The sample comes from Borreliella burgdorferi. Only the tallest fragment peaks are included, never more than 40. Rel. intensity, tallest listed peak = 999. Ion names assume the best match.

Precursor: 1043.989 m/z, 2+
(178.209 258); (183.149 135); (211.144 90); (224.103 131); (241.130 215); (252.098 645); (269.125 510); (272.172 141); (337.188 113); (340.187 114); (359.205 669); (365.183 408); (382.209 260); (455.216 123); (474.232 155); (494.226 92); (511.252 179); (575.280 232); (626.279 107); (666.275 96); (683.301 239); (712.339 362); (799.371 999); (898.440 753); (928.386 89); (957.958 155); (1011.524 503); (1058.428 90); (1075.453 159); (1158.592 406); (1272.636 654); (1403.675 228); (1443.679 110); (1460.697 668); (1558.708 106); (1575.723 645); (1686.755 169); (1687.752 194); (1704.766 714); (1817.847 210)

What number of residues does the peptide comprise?
Its length is 18 residues.

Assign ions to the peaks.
{"y2+ +PR": 272.17, "y3+ +S": 359.21, "y4+ +D": 474.23, "y5+ +T": 575.28, "y6+ +H": 712.34, "y7+ +S": 799.37, "y8+ +V": 898.44, "y9+ +I": 1011.52, "y10+ +F": 1158.59, "y11+ +N": 1272.64, "y12+ +M": 1403.68, "y13+ +G": 1460.70, "y14+ +D": 1575.72, "y15+ +E": 1704.77, "y16+ +I": 1817.85, "y13-NH3+": 1443.68, "y14-NH3+": 1558.71, "y15-H2O+": 1686.76, "y15-NH3+": 1687.75, "b2-H2O+": 252.10, "b3-H2O+": 365.18, "b4-H2O+": 494.23, "b6-H2O+": 666.28, "b9-H2O+": 1058.43}

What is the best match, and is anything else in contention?
[+42.0106]-NP[+15.9949]IEDGMNFIVSHTDSPR
How sure: fairly confident

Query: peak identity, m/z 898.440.
The m/z 898.440 peak is y8+, meaning the last 8 residues (VSHTDSPR), charge 1+.

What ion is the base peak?
You are looking at y7+ at m/z 799.371, which corresponds to the last 7 residues (SHTDSPR), charge 1+.

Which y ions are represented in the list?
y2, y3, y4, y5, y6, y7, y8, y9, y10, y11, y12, y13, y14, y15 and y16.